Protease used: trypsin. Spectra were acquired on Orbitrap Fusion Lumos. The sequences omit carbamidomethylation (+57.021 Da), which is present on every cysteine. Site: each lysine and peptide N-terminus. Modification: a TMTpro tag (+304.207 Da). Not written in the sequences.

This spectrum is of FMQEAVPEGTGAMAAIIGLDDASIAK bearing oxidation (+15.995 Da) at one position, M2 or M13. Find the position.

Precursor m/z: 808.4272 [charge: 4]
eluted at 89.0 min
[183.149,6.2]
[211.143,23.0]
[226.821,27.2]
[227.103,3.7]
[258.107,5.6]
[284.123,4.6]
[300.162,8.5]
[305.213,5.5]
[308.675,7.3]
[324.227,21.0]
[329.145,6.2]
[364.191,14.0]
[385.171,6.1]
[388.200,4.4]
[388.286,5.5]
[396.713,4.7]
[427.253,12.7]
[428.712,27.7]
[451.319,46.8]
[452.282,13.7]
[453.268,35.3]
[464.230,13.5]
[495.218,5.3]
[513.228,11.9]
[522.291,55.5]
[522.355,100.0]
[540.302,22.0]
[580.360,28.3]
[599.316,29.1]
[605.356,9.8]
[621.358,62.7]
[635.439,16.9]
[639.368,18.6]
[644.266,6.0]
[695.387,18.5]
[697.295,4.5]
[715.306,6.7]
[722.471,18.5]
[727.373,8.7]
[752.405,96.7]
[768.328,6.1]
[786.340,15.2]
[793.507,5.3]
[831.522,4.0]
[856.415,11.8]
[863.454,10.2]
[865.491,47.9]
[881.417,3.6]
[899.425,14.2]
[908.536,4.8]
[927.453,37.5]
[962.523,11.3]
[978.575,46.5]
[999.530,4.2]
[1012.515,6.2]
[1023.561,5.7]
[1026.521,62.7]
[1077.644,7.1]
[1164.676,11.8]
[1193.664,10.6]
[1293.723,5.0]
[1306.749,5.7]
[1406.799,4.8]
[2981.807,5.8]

M2 is the site: FM[+15.9949]QEAVPEGTGAMAAIIGLDDASIAK. Placement on M2 fits b2 at 599.316, b5 at 927.453 and b6 at 1026.521; placement on M13 does not.

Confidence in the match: 99%
Marked peaks:
m/z 451.319: y1 +K
m/z 522.355: y2 +A
m/z 635.439: y3 +I
m/z 722.471: y4 +S
m/z 793.507: y5 +A
m/z 908.536: y6 +D
m/z 1023.561: y7 +D
m/z 1193.664: y9 +GL
m/z 1306.749: y10 +I
m/z 452.282: b1 +F
m/z 599.316: b2 +M[+15.9949]
m/z 727.373: b3 +Q
m/z 856.415: b4 +E
m/z 927.453: b5 +A
m/z 1026.521: b6 +V
m/z 863.454: b5-CH4SO
m/z 962.523: b6-CH4SO
m/z 284.123: int(PEG)
m/z 329.145: int(QEA)
m/z 385.171: int(PEGT)
m/z 513.228: int(PEGTGA)
m/z 305.213: cleaved tag